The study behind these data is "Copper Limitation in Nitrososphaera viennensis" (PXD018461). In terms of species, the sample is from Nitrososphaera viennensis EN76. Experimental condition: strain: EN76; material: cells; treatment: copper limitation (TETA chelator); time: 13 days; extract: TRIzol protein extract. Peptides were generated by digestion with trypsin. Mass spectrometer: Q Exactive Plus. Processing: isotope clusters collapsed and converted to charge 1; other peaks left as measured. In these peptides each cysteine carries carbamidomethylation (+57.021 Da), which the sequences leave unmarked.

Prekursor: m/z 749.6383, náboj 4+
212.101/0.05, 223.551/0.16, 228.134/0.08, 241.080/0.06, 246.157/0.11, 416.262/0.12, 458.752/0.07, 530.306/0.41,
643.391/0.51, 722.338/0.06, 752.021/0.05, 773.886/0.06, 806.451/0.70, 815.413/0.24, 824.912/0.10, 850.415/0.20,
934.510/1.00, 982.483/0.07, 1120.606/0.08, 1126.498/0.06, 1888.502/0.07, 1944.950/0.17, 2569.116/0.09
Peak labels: internal VQ = 228.134; y2 = 246.157; y4 = 416.262; y5 = 530.306; y6 = 643.391; b6 = 722.338; b15^2 = 773.886; y7 = 806.451; b16-18^2 = 815.413; b7 = 850.415; y8 = 934.510; y10 = 1120.606; b19-18 = 1944.950
Best hit: RYEMAAKLPDTAAGATVESVQYLNGIAR
Conf.: highly likely, 90%
Molecular formula: C130H211N37O42S | Mass error: +0.3 ppm | Share of listed intensity explained: 83% | Source protein: Putative rhomboid family protein (NVIE_029200, A0A060HNY9) | Protein's organism: Nitrososphaera viennensis | Precursor neutral mass: 2994.524 Da